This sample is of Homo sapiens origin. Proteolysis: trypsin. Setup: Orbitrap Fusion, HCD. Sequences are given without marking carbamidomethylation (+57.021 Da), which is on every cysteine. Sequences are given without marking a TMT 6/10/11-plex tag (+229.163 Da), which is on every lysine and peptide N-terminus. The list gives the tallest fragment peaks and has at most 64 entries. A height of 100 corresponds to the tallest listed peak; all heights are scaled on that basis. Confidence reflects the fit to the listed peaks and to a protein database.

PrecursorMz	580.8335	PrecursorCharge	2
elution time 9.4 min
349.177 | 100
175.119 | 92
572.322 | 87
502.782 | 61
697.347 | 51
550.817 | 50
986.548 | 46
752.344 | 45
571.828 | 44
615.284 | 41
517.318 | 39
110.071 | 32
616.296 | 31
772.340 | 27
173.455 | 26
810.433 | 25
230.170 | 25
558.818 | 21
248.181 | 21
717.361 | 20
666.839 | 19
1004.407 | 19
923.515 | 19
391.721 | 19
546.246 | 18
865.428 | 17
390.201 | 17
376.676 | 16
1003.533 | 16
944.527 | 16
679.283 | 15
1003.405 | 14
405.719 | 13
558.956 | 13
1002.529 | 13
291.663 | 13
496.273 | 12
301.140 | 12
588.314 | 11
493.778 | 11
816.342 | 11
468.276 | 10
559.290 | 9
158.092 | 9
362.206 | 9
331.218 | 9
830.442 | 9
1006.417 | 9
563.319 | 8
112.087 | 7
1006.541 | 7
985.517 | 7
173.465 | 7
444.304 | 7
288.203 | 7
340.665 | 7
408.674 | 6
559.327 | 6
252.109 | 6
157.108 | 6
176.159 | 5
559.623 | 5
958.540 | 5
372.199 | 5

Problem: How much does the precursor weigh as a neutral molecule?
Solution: Subtract 1.00728 from the m/z and multiply the result by 2: 1159.652 Da.

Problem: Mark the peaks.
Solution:
immonium R-17 112.087
y1-18 157.108
y1-17 158.092
y1 175.119
cleaved tag 230.170
b1 331.218
y3 444.304
b6^2+ 493.778
precursor-18^2+ 571.828
precursor-17^2+ 572.322
b3 588.314
b4 717.361
b5 830.442
b6 986.548

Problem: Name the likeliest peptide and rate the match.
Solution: TQEELRR
Probability correct: 0.90
Other candidates: none close

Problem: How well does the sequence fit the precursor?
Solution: Calculated m/z 580.8329 implies an error of +1.1 ppm.

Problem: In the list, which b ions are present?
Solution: b1, b3, b4, b5 and b6.

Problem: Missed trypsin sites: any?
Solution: 1 missed: after R6.

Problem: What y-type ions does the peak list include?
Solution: y1 and y3.